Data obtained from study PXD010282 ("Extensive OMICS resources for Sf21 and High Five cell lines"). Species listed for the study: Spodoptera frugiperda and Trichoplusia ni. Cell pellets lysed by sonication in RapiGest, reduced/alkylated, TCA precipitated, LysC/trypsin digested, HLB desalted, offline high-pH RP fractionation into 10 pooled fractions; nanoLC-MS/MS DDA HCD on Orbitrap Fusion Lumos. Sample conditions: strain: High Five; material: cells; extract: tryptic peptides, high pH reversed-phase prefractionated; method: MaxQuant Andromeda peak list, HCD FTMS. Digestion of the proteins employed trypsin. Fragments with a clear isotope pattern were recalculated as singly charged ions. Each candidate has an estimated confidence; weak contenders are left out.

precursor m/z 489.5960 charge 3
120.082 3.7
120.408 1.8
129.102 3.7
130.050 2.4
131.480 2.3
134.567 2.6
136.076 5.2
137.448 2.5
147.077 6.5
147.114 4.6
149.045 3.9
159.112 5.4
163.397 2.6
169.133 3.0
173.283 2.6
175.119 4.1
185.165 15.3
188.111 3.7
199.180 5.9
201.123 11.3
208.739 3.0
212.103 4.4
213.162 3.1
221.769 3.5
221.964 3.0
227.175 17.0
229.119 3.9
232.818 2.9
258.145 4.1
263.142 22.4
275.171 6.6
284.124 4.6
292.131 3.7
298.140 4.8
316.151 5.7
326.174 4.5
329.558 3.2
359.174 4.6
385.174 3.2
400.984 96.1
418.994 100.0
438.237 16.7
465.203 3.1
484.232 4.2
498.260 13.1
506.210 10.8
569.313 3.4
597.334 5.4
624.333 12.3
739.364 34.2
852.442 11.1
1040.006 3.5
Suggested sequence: VTDLSVLDSVYQK
Confidence: 99%
Modified residues: none
Error: -0.2 ppm
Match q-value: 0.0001
Residues the ladder does not order: V1-T2, L4-V6, S9-V10
Assignments: [(147.114, "y1 +K"), (275.171, "y2 +Q"), (438.237, "y3 +Y"), (624.333, "y5 +SV"), (739.364, "y6 +D"), (852.442, "y7 +L"), (201.123, "b2 +VT"), (316.151, "b3 +D"), (129.102, "y1-H2O"), (258.145, "y2-NH3"), (298.140, "b3-H2O"), (498.260, "b5-H2O"), (597.334, "b6-H2O"), (136.076, "imm. Y")]